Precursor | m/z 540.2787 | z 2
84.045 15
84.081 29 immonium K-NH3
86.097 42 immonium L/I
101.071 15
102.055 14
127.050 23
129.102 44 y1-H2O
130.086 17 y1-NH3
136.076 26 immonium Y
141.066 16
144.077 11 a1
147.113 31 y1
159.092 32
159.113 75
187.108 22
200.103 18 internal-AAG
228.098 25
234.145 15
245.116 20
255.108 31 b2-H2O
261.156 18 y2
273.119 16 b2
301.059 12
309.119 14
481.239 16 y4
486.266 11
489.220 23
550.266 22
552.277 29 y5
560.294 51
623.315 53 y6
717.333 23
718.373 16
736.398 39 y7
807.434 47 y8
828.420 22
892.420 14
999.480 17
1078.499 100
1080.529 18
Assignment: [Carbamidomethyl]-NTAIAAGYNK
Match probability: 0.65
Neutral mass: 1078.543 Da

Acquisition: Source species: Flavobacterium johnsoniae. Conditions of this sample: strain: CJ1827 (streptomycin-resistant derivative of ATCC 17061); material: cell lysate; medium: Casitone Yeast Extract (CYE); extract: anti-GFP co-immunoprecipitation after DSSO cross-linking. Digest: trypsin. Recorded on Q Exactive Plus. The software merged each recognised isotope cluster into one peak at charge 1.